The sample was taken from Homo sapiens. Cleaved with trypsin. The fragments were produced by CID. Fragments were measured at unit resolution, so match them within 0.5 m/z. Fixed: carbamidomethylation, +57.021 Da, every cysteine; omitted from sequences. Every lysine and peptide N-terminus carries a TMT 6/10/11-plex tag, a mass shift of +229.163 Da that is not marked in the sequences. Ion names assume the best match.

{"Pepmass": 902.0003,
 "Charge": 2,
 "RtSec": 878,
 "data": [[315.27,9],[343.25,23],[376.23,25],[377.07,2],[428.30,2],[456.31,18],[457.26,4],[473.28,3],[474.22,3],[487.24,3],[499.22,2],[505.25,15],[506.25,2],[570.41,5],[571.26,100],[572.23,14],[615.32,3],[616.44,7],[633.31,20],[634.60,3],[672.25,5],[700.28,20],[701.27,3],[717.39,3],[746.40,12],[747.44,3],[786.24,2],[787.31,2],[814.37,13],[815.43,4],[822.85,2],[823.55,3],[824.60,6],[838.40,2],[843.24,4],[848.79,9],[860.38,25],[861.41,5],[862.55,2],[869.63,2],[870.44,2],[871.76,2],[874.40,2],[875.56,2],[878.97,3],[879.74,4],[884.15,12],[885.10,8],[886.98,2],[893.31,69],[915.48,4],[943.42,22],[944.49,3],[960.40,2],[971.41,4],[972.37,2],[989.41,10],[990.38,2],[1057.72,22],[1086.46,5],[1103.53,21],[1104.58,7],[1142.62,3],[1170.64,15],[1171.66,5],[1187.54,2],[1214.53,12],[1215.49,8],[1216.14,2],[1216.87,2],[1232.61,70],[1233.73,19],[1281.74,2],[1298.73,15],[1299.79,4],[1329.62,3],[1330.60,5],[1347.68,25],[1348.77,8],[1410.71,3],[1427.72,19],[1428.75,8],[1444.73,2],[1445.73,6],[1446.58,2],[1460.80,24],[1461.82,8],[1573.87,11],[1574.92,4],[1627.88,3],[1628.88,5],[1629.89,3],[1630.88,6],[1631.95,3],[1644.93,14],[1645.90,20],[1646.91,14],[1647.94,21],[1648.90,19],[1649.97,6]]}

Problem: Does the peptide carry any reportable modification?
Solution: The answer is no.

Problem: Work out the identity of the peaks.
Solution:
a1	315.27
b1	343.25
y1	376.23
y1 M+1	377.07
a2	428.30
b2	456.31
b2 M+1	457.26
y2-H2O	487.24
y2	505.25
y2 M+1	506.25
b3	571.26
b3 M+1	572.23
y3-H2O	615.32
y3	633.31
b4	700.28
b4 M+1	701.27
y4	746.40
y4 M+1	747.44
b5	814.37
b5 M+1	815.43
y5	860.38
y5 M+1	861.41
precursor-H2O++	893.31
a6	915.48
b6	943.42
b6 M+1	944.49
y6	989.41
y6 M+1	990.38
y7-NH3	1086.46
y7	1103.53
y7 M+1	1104.58
a8	1142.62
b8	1170.64
b8 M+1	1171.66
y8-H2O	1214.53
y8-H2O M+1	1215.49
y8	1232.61
y8 M+1	1233.73
b9	1298.73
b9 M+1	1299.79
y9-H2O	1329.62
y9-NH3	1330.60
y9	1347.68
y9 M+1	1348.77
b10-NH3	1410.71
b10	1427.72
b10 M+1	1428.75
y10	1460.80
y10 M+1	1461.82

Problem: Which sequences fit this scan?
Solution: LLDENENLQEK (near certain)